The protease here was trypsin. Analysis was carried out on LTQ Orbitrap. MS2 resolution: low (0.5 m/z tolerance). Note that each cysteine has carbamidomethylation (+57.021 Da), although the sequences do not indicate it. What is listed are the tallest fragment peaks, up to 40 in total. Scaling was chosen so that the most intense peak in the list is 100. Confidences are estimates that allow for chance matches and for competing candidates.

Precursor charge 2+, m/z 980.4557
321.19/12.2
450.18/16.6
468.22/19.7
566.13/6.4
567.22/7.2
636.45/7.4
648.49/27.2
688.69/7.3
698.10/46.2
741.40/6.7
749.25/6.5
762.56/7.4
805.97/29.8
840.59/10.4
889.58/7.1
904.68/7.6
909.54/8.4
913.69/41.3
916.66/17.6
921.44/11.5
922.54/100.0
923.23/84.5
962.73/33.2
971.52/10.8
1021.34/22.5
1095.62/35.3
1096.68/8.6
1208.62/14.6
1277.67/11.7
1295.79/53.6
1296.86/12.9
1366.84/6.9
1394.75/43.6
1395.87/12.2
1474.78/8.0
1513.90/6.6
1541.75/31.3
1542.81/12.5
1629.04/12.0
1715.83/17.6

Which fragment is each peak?
m/z 321.19: y3
m/z 450.18: y4-18
m/z 468.22: y4
m/z 566.13: b5
m/z 636.45: y6-18
m/z 648.49: y12^2+ or b13-98^2+
m/z 698.10: y13^2+ or b14-98^2+
m/z 741.40: y7
m/z 762.56: y14^2+
m/z 805.97: y15^2+
m/z 840.59: y16-98^2+
m/z 889.58: y16^2+
m/z 921.44: y9-18
m/z 971.52: precursor-18^2+
m/z 1021.34: b9
m/z 1095.62: y10
m/z 1096.68: y10 isotope
m/z 1208.62: y11 or b12-98
m/z 1277.67: y12-18
m/z 1295.79: y12
m/z 1296.86: y12 isotope
m/z 1394.75: y13
m/z 1395.87: y13 isotope
m/z 1474.78: b14-18
m/z 1541.75: b15-98
m/z 1542.81: b15-98 isotope
m/z 1715.83: b17-98

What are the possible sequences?
(-17.03)-QAS(+79.97)SEVSLRPTSSVFSSK 95%